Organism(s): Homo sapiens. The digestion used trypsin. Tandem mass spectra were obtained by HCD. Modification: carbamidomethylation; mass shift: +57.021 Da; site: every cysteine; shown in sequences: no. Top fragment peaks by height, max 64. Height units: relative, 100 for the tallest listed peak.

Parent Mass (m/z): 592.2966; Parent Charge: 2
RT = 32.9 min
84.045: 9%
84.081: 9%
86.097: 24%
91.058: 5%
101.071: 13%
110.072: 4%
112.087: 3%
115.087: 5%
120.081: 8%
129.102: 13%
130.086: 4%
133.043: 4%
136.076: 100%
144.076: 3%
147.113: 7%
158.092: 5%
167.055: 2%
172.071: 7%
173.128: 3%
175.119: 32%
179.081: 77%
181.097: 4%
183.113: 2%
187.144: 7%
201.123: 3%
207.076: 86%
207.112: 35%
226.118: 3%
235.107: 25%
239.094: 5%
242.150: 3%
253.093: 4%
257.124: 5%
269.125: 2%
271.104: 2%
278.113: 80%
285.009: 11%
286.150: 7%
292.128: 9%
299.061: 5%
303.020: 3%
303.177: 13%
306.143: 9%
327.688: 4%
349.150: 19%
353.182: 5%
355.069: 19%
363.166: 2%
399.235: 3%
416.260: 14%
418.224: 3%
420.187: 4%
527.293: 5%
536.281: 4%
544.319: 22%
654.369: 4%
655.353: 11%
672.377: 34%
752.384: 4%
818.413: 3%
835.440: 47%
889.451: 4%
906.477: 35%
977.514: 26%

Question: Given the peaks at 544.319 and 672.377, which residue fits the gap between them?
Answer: For a gap of 128.058, the match is glutamine (Q), with residue mass 128.059.

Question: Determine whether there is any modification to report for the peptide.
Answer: Yes. Modification(s): carbamylation on the N-terminus.

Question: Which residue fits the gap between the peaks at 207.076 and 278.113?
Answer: Gap of 71.037 observed, consistent with residue mass 71.037 for alanine (A).

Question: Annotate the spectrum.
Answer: 175.119 y1 +R | 303.177 y2 +Q | 416.260 y3 +L | 544.319 y4 +Q | 672.377 y5 +Q | 835.440 y6 +Y | 418.224 y6 2+ | 906.477 y7 +A | 977.514 y8 +A | 207.076 b1 +[+43.0058]-Y | 278.113 b2 +A | 349.150 b3 +A | 158.092 y1-NH3 | 286.150 y2-NH3 | 399.235 y3-NH3 | 527.293 y4-NH3 | 655.353 y5-NH3 | 818.413 y6-NH3 | 889.451 y7-NH3 | 179.081 a1 | 207.112 int AY-CO | 235.107 int AY | 242.150 int QL | 257.124 int QQ | 292.128 int YQ | 306.143 int AAY | 363.166 int AYQ | 420.187 int YQQ | 84.045 imm. Q-NH3 | 86.097 imm. L/I | 101.071 imm. Q | 112.087 imm. R-NH3 | 136.076 imm. Y

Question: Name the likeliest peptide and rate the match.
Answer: [+43.0058]-YAAYQQLQR, probability 99%

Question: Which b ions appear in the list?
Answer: b1, b2 and b3.

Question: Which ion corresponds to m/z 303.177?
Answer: At m/z 303.177 the ion is y2, which denotes the last 2 residues (QR), charge 1+.

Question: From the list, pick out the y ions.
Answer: y1, y2, y3, y4, y5, y6, y7 and y8.

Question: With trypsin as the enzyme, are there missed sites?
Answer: Missed cleavages: none.